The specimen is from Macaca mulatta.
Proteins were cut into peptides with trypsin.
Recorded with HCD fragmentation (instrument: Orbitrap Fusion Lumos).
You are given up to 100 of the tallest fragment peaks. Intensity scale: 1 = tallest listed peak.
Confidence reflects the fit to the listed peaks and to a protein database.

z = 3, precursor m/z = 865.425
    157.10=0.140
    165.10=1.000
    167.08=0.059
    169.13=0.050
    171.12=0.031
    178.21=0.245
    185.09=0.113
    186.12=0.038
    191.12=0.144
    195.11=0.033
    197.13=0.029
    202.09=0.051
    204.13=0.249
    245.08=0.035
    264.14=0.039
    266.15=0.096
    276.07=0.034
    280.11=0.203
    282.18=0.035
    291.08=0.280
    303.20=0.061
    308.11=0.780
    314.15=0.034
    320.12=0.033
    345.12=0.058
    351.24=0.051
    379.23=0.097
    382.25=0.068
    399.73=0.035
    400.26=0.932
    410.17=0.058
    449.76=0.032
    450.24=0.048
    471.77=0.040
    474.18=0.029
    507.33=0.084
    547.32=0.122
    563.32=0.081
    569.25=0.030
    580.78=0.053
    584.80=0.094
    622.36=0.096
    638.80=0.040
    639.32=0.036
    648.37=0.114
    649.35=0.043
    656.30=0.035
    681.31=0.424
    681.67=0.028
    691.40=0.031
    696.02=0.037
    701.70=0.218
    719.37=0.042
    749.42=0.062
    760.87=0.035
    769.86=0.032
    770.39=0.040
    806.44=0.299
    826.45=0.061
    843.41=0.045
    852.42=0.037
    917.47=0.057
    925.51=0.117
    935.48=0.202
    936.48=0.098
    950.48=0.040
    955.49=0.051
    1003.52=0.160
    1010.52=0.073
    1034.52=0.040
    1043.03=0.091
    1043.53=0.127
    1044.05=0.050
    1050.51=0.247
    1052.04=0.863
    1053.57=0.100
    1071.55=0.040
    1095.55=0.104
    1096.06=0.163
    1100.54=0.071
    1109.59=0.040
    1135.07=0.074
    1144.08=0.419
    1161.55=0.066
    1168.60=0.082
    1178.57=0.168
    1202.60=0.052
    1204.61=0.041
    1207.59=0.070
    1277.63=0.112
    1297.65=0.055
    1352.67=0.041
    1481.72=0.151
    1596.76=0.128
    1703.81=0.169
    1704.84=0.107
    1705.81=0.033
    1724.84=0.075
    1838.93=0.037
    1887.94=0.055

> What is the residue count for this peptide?
24 residues.

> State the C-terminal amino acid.
Lysine, K.

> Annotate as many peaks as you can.
* 157.10 = int VG
* 167.08 = int PS-H2O
* 169.13 = int PV-CO
* 185.09 = int PS
* 186.12 = y2-H2O
* 195.11 = int PP
* 197.13 = int PV
* 204.13 = y2
* 266.15 = int PPA
* 280.11 = a2
* 282.18 = int PAL
* 303.20 = y3
* 308.11 = b2
* 320.12 = int DGF
* 345.12 = int C[+57.0215]PS
* 379.23 = int PPAL
* 382.25 = y4-H2O
* 400.26 = y4
* 450.24 = int PSPPA
* 474.18 = b4-H2O
* 507.33 = int PPALK
* 547.32 = y5
* 563.32 = int PSPPAL
* 580.78 = y11-H2O^2
* 622.36 = int PPALKD
* 639.32 = y12^2
* 648.37 = y6
* 749.42 = y7
* 806.44 = y8
* 852.42 = b8-H2O
* 917.47 = y9-H2O
* 935.48 = y9
* 1003.52 = y19^2
* 1043.03 = y20-H2O^2
* 1043.53 = y20-NH3^2
* 1050.51 = y10
* 1052.04 = y20^2
* 1095.55 = y21^2
* 1096.06 = y21^2+i
* 1135.07 = y22-H2O^2
* 1144.08 = y22^2
* 1161.55 = y11-NH3
* 1178.57 = y11
* 1277.63 = y12
* 1481.72 = y14
* 1596.76 = y15
* 1724.84 = y16

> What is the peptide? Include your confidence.
FC[+57.0215]PSPPALKDGFVQDEGTTFPVGK
Match probability: 99%